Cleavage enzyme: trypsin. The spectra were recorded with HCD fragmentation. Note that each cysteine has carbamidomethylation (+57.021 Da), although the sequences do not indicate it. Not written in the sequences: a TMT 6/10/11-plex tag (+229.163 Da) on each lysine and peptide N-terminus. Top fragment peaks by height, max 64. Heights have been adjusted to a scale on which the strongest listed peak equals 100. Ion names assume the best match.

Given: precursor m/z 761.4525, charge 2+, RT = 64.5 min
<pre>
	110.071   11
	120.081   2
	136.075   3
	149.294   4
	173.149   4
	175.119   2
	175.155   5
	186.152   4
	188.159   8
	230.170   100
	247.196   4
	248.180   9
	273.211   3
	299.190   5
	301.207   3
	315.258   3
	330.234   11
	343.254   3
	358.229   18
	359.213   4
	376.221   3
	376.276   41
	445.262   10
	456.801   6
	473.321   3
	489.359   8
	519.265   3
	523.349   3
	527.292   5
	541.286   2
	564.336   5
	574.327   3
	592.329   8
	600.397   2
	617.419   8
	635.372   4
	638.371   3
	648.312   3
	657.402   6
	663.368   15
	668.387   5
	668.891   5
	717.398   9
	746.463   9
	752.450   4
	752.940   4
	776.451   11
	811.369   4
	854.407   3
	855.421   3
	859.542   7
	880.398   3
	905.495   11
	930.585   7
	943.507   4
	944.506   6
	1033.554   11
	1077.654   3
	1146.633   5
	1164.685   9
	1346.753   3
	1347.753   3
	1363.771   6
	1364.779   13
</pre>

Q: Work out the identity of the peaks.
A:
376.276  y1 +K
489.359  y2 +L
617.419  y3 +Q
746.463  y4 +E
859.542  y5 +L
930.585  y6 +A
1077.654  y7 +F
1164.685  y8 +S
358.229  b1 +Q
445.262  b2 +S
592.329  b3 +F
663.368  b4 +A
776.451  b5 +L
905.495  b6 +E
1033.554  b7 +Q
1146.633  b8 +L
600.397  y3-17
330.234  a1
564.336  a3
635.372  a4
752.450  prec-18(2+)
752.940  prec-17(2+)
120.081  imm F
230.170  whole tag

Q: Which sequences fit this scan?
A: QSFALEQLK
P(correct): 99%
Could also be: none